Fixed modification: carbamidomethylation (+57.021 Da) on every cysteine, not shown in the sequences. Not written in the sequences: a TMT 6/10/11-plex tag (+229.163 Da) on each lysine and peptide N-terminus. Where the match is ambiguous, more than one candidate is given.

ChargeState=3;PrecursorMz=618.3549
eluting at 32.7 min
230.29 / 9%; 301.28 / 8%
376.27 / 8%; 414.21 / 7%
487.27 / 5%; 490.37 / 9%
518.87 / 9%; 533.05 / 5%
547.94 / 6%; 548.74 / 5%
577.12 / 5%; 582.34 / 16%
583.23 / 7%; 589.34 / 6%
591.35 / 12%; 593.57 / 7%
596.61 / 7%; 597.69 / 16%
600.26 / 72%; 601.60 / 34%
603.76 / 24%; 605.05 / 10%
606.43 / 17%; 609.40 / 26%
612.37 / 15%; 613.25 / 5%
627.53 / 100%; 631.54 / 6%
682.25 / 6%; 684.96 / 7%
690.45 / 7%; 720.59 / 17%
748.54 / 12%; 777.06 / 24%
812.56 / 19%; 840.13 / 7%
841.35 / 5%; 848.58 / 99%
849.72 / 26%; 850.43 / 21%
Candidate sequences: no reliable match
Precursor neutral mass: 1852.043 Da

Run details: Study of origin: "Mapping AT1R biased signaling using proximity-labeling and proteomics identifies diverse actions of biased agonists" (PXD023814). The origin of the sample is Homo sapiens. Recorded for this sample: material: cells (streptavidin-enriched proximity-labeled proteins); genotype: doxycycline-inducible AT1R-APEX overexpression; extract: biotin-streptavidin enrichment; method: TMT multiplexed labeling, Orbitrap. Digestion of the proteins employed trypsin. Fragmentation: CID. Expect fragment mass errors of up to 0.5 m/z.